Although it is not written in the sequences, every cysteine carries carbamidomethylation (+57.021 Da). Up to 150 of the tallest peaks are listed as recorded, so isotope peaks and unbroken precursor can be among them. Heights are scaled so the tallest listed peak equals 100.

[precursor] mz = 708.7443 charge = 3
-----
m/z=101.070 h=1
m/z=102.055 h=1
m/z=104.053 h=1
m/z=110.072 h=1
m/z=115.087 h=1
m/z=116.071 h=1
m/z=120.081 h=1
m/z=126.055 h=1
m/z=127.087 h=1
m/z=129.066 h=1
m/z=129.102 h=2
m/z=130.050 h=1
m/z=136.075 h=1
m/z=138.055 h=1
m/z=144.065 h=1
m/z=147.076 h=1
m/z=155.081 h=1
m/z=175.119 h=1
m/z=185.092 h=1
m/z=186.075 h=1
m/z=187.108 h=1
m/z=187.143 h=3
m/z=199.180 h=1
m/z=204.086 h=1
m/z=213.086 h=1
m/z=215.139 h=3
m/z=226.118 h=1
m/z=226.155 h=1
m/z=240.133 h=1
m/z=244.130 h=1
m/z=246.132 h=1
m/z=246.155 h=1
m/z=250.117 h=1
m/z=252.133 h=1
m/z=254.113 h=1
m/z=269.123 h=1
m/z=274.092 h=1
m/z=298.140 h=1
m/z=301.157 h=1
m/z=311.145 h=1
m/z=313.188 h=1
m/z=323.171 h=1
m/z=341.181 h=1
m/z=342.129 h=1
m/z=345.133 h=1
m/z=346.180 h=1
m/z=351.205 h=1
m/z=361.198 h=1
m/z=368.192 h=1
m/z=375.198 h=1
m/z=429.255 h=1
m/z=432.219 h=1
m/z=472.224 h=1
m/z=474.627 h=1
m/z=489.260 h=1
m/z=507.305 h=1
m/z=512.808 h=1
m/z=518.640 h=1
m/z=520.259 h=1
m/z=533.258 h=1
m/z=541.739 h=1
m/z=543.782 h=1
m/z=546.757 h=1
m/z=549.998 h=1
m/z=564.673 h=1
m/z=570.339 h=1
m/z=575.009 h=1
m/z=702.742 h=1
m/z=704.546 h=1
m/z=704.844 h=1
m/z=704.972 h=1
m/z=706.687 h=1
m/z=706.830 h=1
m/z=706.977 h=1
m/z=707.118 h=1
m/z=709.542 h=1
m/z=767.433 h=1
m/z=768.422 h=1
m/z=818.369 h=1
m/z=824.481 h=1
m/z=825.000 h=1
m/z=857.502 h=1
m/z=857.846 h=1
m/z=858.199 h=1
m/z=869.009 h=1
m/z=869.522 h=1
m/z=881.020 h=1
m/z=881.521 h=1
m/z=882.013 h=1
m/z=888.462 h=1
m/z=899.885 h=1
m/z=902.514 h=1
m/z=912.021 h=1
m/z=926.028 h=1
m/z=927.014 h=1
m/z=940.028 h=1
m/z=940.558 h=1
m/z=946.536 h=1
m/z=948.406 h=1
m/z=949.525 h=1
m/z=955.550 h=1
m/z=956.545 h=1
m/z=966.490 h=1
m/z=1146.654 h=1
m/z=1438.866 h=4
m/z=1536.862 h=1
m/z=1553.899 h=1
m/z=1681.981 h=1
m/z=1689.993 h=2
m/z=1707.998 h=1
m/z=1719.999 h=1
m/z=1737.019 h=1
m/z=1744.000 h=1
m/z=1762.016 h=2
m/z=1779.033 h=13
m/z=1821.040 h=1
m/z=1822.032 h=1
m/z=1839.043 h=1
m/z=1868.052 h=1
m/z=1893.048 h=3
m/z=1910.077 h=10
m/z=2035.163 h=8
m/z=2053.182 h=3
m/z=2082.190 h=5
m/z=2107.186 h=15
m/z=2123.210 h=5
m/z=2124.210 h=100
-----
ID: TIMPKDIQLARRIRGERA
Estimated confidence: 60%
Close rivals: another sequence or form, probability 40%
Fragment annotation: 246.155 -> y2; 375.198 -> y3; 432.219 -> y4; 351.205 -> y6++; 857.502 -> y7; 429.255 -> y7++; 507.305 -> y8++; 1438.866 -> y12; 1553.899 -> y13; 1681.981 -> y14; 1779.033 -> y15; 1910.077 -> y16; 955.550 -> y16++; 215.139 -> b2; 346.180 -> b3; 940.028 -> b16++; 2035.163 -> b17; 1536.862 -> y13-NH3; 1762.016 -> y15-NH3; 881.020 -> y15-H2O++; 1893.048 -> y16-NH3; 946.536 -> y16-H2O++; 187.143 -> a2; 702.742 -> p-H2O+++; 2124.210 -> p; 313.188 -> QLA internal; 341.181 -> PKD internal; 472.224 -> MPKD internal; 101.070 -> imm Q; 102.055 -> imm E; 104.053 -> imm M

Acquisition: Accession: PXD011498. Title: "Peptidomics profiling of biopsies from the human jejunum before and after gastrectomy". Source species: Homo sapiens. Sample details: material: jejunum biopsy tissue; extract: peptides, guanidine HCl homogenate, acetonitrile precipitation, HLB solid phase extraction, reduced and alkylated. Was there a digestion step? No, the peptides were measured without protease treatment. Instrument for these spectra: Q Exactive.